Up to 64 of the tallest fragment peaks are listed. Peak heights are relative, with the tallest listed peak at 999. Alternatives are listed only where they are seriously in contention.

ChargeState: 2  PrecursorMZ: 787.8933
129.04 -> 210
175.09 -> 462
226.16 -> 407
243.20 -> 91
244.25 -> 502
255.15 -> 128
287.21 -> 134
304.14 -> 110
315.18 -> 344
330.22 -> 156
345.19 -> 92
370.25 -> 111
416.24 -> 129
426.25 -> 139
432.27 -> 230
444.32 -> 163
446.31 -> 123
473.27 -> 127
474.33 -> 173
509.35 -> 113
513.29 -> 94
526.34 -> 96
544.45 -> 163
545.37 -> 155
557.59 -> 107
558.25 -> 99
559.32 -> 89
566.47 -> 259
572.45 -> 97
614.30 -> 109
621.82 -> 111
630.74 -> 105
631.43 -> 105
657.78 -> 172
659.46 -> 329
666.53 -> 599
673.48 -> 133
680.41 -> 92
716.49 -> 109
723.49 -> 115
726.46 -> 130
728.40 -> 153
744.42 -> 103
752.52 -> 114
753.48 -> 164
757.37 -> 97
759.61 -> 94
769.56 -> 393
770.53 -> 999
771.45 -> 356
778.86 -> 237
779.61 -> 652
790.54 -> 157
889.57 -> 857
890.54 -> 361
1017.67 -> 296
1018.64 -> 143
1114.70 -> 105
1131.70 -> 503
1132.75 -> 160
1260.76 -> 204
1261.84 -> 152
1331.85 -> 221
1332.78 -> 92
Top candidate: GSVAENKTENAGIER (99%)
Modified residues: none; Chemical formula: C63H107N21O26; Theoretical neutral mass: 1573.7696 Da; Precursor error: +1.5 ppm; Bonds covered: 11 of 14; Protein: Immune mapped protein 2 N-terminal domain-containing protein (TGME49_255420, A0A125YPB5); Protein's organism: Toxoplasma gondii; Neutral mass: 1573.772 Da; Residues whose order the peaks leave open: S2-V3, T8-E9, G12-I13
Peak annotations:
175.09  y1
304.14  y2
474.33  y4
545.37  y5
659.46  y6
889.57  y8
1017.67  y9
509.35  y9²⁺
1131.70  y10
566.47  y10²⁺
1260.76  y11
1331.85  y12
666.53  y12²⁺
759.61  y14²⁺
244.25  b3
315.18  b4
444.32  b5
558.25  b6
1114.70  y10-NH3
226.16  b3-H2O
426.25  b5-H2O
769.56  b8-H2O
416.24  a5
287.21  y2-NH3 or a4
770.53  b8-NH3 or y7-H2O
778.86  precursor-H2O²⁺
890.54  y8 M+1
1018.64  y9 M+1
1132.75  y10 M+1
1261.84  y11 M+1
1332.78  y12 M+1

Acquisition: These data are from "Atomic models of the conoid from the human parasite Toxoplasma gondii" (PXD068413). The analysed material came from Toxoplasma gondii. Digestion enzyme: trypsin. Spectra from Orbitrap Eclipse. Fragment tolerance: 0.5 m/z.